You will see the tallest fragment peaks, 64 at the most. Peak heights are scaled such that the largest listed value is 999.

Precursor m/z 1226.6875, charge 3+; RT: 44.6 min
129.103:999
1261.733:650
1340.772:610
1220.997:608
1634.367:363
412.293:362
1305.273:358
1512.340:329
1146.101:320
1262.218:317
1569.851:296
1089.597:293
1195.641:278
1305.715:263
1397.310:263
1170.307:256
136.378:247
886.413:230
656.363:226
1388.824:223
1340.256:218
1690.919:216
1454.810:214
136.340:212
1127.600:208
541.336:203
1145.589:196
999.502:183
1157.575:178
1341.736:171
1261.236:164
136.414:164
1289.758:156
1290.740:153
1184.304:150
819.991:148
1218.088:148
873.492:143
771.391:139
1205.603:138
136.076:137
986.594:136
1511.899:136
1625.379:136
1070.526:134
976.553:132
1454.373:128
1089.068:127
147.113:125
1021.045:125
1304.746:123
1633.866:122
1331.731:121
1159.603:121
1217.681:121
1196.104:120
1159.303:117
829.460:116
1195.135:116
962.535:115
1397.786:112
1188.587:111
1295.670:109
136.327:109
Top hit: GIKIEDDDIASPSGKLTIADHLVSLLFIERLNGK
Reliability: 90%
Could also be: n/a
Molecular formula: C164H273N43O52
Theoretical neutral mass: 3677.0040 Da
Intensity explained: 45%
Backbone bonds with an ion: 14 of 33
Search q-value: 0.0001
Protein's organism: Methanococcus maripaludis
Stretches of unproven order: G1-I4, P12-D20, S24-L26, F27-G33
Ion assignments: 129.103 = y1-H2O | 1220.997 = p-NH3+++ | 1634.367 = y30++ M+1 | 412.293 = b4 | 1146.101 = b22++ M+1 | 1195.641 = b23++ M+1 | 886.413 = b8 | 656.363 = b6 | 1388.824 = y12 | 1340.256 = y25++ | 541.336 = b5 | 1145.589 = b22++ | 999.502 = b9 | 1157.575 = b11 | 1261.236 = y23++ | 1289.758 = y11 | 819.991 = y14++ | 771.391 = b7 | 1625.379 = y30-NH3++ | 1070.526 = b10 | 976.553 = y8 | 1089.068 = b21++ | 147.113 = y1 | 1304.746 = y24++ | 1633.866 = y30++ | 1195.135 = b23++

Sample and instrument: Species listed for the study: Nitratidesulfovibrio vulgaris str. Hildenborough and Methanococcus maripaludis S2. Sample conditions: treatment: monoculture; material: whole cells; medium: CCMA medium, anaerobic, 37 °C; time: stationary phase. The peptides come from proteins digested with trypsin. Spectra were recorded on Orbitrap Exploris 480 using HCD fragmentation.